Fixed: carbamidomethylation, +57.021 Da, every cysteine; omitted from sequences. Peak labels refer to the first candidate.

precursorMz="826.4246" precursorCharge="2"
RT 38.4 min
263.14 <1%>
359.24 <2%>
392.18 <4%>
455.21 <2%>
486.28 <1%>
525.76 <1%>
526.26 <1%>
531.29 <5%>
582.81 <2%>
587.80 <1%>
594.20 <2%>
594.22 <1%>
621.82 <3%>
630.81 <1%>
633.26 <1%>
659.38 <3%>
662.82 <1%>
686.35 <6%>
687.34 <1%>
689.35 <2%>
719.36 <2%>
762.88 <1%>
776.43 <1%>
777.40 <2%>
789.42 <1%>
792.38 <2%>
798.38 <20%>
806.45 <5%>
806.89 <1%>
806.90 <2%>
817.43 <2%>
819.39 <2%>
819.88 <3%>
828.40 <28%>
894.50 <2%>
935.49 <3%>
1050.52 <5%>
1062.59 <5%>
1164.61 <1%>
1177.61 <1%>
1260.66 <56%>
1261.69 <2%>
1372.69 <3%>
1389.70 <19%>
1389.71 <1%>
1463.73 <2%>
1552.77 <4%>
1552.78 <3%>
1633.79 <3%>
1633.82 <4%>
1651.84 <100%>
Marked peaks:
- 359.24: y3 +IAR
- 531.29: y5 +GD
- 659.38: y6 +K
- 806.45: y7 +F
- 935.49: y8 +E
- 1050.52: y9 +D
- 525.76: y9++
- 1260.66: y11 +PI
- 1389.70: y12 +E
- 1552.77: y13 +Y
- 263.14: b2 +VY
- 392.18: b3 +E
- 789.42: y7-NH3
- 621.82: y11-H2O++
- 686.35: y12-H2O++
- 1651.84: precursor
- 455.21: EPID internal
- 526.26: y9++ isotope
Ranked matches:
- VYEPIDEFKGDIAR (confidence 99%)
PTMs: none | Elemental formula: C75H114N18O24 | Precursor mass error: +5.6 ppm | Explained intensity: 67% | Cleavages seen: 9 of 13 | Precursor neutral mass: 1650.835 Da | Order taken from the database: P4-I5, G10-D11, I12-R14

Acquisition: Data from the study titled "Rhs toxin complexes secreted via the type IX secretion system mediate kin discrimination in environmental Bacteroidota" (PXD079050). The sample is from Chryseobacterium nematophagum. Protease used: trypsin. Measured on timsTOF HT.